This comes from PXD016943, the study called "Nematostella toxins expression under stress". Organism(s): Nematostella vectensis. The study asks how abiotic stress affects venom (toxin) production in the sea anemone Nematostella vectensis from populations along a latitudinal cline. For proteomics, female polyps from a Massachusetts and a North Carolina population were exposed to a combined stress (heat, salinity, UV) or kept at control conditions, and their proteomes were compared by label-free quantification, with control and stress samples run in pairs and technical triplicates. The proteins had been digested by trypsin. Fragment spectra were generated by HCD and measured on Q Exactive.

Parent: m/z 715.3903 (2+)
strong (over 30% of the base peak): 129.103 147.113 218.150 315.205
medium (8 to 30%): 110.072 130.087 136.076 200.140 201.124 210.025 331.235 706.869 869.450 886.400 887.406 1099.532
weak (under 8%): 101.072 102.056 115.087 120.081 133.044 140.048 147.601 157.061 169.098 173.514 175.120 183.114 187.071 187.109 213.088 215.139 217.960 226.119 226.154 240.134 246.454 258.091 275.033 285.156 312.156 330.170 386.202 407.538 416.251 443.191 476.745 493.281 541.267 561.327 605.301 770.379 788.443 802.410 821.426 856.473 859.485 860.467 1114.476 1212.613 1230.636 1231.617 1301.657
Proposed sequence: KAGENAAQVTEIAK 0.99
PTMs: none
Formula: C60H104N18O22
Calculated mass: 1428.7573 Da
Intensity explained: 60%
Specificity: one end was not made by the enzyme
Order not fixed by the main ion series: G3-E4, N5-A6, T10-E11
Ions assigned: 129.103 [y(1)-H2O], 218.150 [y(2)], 147.113 [y(1)], 1099.532 [b(11)], 130.087 [y(1)-NH3], 201.124 [y(2)-NH3], 706.869 [parent-NH3++], 200.140 [b(2)], 331.235 [y(3)], 869.450 [b(9)], 476.745 [b(10)-H2O++], 183.114 [b(2)-NH3], 1301.657 [y(13)], 1230.636 [y(12)], 1212.613 [b(12)], 770.379 [b(8)], 788.443 [y(7)], 102.056 [immonium E], 541.267 [b(11)-H2O++], 386.202 [b(4)], 561.327 [y(5)], 859.485 [y(8)], 101.072 [immonium Q], 240.134 [b(3)-NH3], 187.071 [int(GE)]